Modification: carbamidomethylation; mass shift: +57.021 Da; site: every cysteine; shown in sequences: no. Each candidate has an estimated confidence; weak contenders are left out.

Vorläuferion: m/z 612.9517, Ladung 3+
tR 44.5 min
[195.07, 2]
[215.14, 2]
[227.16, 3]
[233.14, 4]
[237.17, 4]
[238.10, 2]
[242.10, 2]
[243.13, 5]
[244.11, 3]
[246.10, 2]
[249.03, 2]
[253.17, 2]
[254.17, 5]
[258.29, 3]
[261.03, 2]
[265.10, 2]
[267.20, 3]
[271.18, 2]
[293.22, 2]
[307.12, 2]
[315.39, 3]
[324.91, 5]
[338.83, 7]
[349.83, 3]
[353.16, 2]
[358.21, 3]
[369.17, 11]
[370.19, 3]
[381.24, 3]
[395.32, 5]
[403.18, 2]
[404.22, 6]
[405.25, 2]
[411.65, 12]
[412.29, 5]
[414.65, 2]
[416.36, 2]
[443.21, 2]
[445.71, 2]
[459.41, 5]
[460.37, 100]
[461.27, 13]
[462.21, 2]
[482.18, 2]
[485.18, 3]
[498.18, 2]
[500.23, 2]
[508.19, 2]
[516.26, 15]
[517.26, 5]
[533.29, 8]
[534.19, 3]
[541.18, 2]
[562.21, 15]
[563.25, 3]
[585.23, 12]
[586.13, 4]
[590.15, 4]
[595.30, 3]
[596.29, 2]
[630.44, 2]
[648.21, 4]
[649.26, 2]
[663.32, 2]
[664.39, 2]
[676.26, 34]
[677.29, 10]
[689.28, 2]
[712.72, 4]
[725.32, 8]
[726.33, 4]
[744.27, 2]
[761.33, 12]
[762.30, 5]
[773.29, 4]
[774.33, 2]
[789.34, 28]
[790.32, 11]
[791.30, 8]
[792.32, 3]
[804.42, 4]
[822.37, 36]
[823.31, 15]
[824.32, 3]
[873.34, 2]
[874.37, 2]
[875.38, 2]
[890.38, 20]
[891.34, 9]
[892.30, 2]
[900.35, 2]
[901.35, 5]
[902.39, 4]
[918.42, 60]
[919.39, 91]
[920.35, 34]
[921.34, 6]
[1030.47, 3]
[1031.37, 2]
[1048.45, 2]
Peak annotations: none
Best hit: unidentified
Measured neutral mass: 1835.833 Da

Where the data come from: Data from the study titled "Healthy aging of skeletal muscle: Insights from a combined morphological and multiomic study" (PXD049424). The sample derives from Homo sapiens. Proteins were subjected to digestion with trypsin. Instrument and fragmentation method: Orbitrap Fusion Lumos, HCD. Fragment m/z values are accurate only to about 0.5.